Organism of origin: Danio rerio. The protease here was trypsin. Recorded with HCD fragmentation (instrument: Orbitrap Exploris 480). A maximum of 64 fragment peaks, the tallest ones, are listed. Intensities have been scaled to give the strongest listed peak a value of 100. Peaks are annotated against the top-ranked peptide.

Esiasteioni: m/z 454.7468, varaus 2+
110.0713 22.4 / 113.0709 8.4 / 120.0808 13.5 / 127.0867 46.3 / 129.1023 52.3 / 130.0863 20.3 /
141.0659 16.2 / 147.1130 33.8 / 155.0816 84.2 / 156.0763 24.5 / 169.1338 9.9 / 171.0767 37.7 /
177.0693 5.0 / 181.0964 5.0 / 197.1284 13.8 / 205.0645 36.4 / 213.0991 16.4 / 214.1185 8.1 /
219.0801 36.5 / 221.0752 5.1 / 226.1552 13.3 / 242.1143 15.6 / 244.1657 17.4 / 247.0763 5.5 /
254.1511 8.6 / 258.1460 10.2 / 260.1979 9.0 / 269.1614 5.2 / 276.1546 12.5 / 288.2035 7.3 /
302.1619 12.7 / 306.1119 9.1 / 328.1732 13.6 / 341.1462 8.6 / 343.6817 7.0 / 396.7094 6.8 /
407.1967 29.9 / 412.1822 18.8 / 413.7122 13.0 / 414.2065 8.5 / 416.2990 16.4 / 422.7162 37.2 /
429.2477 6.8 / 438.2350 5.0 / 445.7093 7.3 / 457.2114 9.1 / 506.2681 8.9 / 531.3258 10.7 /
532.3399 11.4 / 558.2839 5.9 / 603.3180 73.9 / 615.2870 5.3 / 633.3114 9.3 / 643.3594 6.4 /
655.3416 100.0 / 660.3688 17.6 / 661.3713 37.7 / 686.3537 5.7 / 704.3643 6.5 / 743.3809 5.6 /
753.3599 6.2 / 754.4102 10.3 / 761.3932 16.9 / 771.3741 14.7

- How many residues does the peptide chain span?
  9 residues in total.

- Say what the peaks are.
  127.0867 a2 | 129.1023 y1-H2O | 130.0863 y1-NH3 | 147.1130 y1 | 155.0816 b2 | 226.1552 a3 | 244.1657 y2 | 254.1511 b3 | 328.1732 y6 2+ | 341.1462 int. PEN | 412.1822 int. PENA | 429.2477 y4 | 558.2839 y5 | 655.3416 y6 | 754.4102 y7

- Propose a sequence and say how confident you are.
  GPVPENAPK
Posterior probability: 99%